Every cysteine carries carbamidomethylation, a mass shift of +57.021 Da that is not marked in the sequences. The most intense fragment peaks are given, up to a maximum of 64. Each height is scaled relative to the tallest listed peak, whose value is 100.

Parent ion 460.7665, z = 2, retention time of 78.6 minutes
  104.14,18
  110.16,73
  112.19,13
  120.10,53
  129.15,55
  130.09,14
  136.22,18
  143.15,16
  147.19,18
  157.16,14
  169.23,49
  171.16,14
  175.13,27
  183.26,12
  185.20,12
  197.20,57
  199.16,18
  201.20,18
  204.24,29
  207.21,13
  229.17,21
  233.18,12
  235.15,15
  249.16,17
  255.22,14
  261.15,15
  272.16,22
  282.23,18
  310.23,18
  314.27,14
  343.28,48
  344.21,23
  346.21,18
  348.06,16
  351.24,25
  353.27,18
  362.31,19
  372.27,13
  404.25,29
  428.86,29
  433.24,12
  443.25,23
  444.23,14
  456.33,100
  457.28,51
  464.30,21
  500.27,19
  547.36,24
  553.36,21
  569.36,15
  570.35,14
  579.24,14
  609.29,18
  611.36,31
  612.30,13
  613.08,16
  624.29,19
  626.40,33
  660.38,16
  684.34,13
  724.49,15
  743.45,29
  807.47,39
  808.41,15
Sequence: unknown

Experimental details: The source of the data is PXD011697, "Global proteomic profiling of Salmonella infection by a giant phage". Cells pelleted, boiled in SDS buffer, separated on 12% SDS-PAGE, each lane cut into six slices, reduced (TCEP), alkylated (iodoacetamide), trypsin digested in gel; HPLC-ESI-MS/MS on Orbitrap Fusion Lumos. Experimental condition: organism: Salmonella enterica serovar Typhimurium; material: cells; medium: M9CA medium with glucose. Digestion was done with trypsin. These spectra were measured on Orbitrap Fusion Lumos. Fragment m/z values are accurate only to about 0.5.